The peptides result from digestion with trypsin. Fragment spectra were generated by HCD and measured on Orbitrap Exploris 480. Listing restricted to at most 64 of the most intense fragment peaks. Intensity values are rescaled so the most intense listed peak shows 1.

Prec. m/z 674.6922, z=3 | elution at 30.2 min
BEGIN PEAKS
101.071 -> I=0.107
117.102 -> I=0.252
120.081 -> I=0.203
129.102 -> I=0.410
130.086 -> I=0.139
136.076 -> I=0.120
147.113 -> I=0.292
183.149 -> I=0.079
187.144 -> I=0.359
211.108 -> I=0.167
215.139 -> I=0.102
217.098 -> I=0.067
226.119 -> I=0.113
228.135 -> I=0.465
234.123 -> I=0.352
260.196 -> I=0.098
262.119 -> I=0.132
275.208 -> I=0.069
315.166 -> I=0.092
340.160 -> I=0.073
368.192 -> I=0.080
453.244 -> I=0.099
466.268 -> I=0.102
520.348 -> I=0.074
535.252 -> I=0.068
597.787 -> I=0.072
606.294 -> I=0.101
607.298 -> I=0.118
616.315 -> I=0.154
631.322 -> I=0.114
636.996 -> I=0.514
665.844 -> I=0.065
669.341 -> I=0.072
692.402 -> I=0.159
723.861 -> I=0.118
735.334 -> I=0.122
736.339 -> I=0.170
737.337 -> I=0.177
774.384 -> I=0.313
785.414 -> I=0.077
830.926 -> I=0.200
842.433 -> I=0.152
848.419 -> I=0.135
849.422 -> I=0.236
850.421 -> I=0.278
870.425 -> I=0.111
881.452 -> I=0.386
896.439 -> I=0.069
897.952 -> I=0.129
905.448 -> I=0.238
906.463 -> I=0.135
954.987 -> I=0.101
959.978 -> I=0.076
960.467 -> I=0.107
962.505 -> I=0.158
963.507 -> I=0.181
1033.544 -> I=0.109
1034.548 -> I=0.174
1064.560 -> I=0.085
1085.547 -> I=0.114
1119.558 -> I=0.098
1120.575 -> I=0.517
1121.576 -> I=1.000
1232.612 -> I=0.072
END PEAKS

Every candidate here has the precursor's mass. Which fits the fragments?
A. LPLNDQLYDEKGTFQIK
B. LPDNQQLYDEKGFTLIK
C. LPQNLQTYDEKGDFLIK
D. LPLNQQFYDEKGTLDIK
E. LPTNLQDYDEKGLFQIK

(C)
Totals of matched b and y ions: 4 for A, 5 for B, 12 for C, 5 for D and 4 for E.

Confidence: almost certain, 99%
Fragment assignments: 101.071 -> immonium Q, 120.081 -> immonium F, 129.102 -> y1-H2O, 130.086 -> y1-NH3, 136.076 -> immonium Y, 147.113 -> y1, 183.149 -> a2, 187.144 -> y3++, 260.196 -> y2, 340.160 -> PQN internal, 453.244 -> b4, 466.268 -> y8-H2O++, 520.348 -> y4, 636.996 -> y16+++, 665.844 -> b11++, 692.402 -> y6, 785.414 -> y13++, 842.433 -> y14++, 897.952 -> y15-NH3++, 906.463 -> y15++, 954.987 -> y16++, 1064.560 -> y9
Probably mixed in: VQSALLEAMQEK/2 at m/z 673.85, with 228.135 -> b2, 315.166 -> b3, 535.252 -> y4, 606.294 -> y5, 735.334 -> y6, 848.419 -> y7